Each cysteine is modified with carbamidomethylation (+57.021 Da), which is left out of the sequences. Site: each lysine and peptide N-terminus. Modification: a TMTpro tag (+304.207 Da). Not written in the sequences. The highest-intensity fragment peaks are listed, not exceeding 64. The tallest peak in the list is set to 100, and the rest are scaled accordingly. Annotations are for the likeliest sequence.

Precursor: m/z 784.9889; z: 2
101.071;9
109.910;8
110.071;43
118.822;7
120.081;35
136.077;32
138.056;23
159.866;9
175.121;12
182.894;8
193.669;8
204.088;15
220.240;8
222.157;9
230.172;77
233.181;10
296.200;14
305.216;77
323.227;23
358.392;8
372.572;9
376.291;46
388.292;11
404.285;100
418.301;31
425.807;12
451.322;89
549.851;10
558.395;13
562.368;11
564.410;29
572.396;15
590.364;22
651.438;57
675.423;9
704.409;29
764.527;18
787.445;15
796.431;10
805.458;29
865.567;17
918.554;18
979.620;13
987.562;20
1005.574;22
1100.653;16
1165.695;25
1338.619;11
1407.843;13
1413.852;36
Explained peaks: 451.32: y1+ +K | 564.41: y2+ +I | 651.44: y3+ +S | 764.53: y4+ +L | 865.57: y5+ +T | 979.62: y6+ +N | 1165.70: y7+ +W | 404.29: b1+ +V | 590.36: b2+ +W | 704.41: b3+ +N | 805.46: b4+ +T | 918.55: b5+ +L | 1005.57: b6+ +S | 787.45: b4-H2O+ | 987.56: b6-H2O+ | 1100.65: b7-H2O+ | 376.29: a1+ | 562.37: a2+ | 305.22: intact tag
Peptide candidates:
#1 VWNTLSIK - very strong, 99%
Theoretical neutral mass: 1567.9583 Da | Intensity explained: 55% | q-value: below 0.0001 | Order not shown by the fragments: none

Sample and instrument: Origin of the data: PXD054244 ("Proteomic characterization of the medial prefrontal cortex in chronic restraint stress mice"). Source organism: Mus musculus. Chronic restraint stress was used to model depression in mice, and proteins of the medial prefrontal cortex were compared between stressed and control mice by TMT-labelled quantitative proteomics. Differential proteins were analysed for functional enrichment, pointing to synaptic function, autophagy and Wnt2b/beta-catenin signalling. Experimental condition: material: medial prefrontal cortex. Enzymatic digestion was performed using trypsin. Acquisition was done on Orbitrap Fusion Lumos.